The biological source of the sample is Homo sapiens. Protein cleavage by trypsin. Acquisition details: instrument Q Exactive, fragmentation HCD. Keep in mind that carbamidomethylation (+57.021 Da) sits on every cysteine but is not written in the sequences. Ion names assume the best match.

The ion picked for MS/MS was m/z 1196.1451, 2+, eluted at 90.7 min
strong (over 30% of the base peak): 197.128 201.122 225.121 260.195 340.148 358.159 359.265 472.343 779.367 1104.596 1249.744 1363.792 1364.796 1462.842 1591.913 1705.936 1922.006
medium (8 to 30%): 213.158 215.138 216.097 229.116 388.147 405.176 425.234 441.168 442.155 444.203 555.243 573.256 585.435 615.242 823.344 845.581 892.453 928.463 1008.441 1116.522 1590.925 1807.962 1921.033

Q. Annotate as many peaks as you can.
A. {"260.195": "y2", "359.265": "y3", "472.343": "y4", "585.435": "y5", "845.581": "y7", "1249.744": "y10", "1363.792": "y11", "1462.842": "y12", "1590.925": "y14", "1705.936": "y15", "1921.033": "y17", "358.159": "b3", "225.121": "b2-H2O", "340.148": "b3-H2O", "215.138": "a2", "201.122": "int(LD-CO)", "213.158": "int(LV)", "216.097": "int(NT)", "229.116": "int(LD)", "388.147": "int(NTDG)", "405.176": "int(FQE)", "444.203": "int(DINT)", "1364.796": "y11 iso1"}

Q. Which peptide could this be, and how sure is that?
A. ELDINTDGAVNFQEFLILVIK - 0.99

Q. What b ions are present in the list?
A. b3.